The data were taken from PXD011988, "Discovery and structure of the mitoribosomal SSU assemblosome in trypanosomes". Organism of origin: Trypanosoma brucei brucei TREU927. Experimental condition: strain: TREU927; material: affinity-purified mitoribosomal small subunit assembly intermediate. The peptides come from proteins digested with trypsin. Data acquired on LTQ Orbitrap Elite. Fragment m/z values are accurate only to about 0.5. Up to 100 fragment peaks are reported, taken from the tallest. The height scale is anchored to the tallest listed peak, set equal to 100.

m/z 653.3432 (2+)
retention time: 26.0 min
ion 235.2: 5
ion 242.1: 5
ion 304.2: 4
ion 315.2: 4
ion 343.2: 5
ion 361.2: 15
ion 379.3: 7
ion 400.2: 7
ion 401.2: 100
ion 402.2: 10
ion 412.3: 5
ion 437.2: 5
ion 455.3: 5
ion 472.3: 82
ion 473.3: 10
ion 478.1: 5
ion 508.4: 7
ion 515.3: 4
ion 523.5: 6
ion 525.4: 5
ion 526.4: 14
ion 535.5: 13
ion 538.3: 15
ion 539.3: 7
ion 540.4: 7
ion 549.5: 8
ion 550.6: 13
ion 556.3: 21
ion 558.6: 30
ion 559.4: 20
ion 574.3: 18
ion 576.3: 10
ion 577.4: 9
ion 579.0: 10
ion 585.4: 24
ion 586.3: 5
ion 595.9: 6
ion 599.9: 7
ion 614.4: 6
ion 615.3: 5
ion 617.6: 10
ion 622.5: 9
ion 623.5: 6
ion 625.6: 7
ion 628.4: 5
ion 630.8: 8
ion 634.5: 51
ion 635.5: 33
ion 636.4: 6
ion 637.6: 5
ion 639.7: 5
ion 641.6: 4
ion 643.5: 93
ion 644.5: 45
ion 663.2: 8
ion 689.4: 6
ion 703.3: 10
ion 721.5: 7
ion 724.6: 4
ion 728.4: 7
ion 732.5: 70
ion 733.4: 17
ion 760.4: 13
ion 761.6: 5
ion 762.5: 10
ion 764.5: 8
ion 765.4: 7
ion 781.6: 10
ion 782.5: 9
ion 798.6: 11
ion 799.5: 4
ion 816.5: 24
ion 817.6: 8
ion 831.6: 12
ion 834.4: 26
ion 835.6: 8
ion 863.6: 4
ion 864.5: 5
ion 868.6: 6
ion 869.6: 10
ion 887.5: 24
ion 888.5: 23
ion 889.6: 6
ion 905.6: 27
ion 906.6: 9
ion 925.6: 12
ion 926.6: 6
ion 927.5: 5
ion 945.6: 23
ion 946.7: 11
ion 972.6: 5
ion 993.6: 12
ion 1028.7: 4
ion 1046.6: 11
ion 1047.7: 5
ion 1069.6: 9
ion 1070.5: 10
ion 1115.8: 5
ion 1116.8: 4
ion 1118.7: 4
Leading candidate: TSATGGVFLAPER - 99%
Monoisotopic mass: 1304.6725 Da; Precursor error: -0.5 ppm; Cleavages seen: 9 of 12; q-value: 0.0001; Protein: Pentacotripeptide-repeat region of PRORP domain-containing protein (Tb11.02.5120, Q384U4); Taxon: Trypanosoma brucei; Measured neutral mass: 1304.672 Da; Stretches of unproven order: T1-A3, E12-R13
Peaks accounted for: 242.1 = b3-H2O, 304.2 = y2, 343.2 = b4-H2O, 361.2 = b4, 400.2 = b5-H2O, 401.2 = y3, 402.2 = y3 13C, 455.3 = y4-NH3, 472.3 = y4, 556.3 = b7-H2O, 574.3 = b7, 585.4 = y5, 586.3 = y5 13C, 703.3 = b8-H2O, 721.5 = b8, 732.5 = y6, 733.4 = y6 13C, 816.5 = b9-H2O, 817.6 = b9-H2O 13C, 831.6 = y7, 834.4 = b9, 835.6 = b9 13C, 887.5 = b10-H2O, 888.5 = y8, 889.6 = y8 13C, 905.6 = b10, 906.6 = b10 13C, 945.6 = y9, 946.7 = y9 13C, 1046.6 = y10, 1047.7 = y10 13C